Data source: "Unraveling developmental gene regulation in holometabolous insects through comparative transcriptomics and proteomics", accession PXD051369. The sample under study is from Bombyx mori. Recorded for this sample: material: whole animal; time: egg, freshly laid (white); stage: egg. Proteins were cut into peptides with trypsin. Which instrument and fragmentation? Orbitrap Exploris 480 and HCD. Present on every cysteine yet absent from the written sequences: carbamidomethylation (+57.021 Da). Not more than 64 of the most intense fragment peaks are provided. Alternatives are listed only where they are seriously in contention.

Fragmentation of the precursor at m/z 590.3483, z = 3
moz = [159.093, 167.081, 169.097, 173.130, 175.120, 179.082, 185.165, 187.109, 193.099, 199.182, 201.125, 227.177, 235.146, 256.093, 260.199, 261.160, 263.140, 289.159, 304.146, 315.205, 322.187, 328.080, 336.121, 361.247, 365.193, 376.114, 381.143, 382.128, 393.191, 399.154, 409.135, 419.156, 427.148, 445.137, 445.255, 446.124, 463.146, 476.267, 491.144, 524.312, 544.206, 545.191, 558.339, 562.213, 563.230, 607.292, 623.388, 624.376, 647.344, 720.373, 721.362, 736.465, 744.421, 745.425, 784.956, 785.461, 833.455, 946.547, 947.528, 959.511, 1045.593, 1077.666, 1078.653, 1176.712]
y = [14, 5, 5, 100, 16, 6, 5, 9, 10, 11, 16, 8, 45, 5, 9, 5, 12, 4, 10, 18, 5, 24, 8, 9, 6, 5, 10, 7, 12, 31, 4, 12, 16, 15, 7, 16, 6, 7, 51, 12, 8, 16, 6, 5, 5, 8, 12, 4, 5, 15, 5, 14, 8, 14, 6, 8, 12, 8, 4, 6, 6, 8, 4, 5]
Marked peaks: {"y2 +LK": 260.199, "y3 +T": 361.247, "y4 +Y": 524.312, "y5 +V": 623.388, "y6 +L": 736.465, "y9 +DLL": 1077.666, "y14++": 784.956, "b2 +SL": 201.125, "a2": 173.130, "int(PSAH)": 393.191, "int(PSAHVD)": 607.292, "y14++ iso1": 785.461}
Rank 1: SLPSAHVDLLLVYTLK
Confidence in the match: 0.99
Modifications: none | Precursor error: +5.4 ppm | Matched intensity: 28% | Backbone bonds with an ion: 7 of 15 | Observed mass: 1768.023 Da | Residues the ladder does not order: S1-L2, P3-V7, D8-L10, L15-K16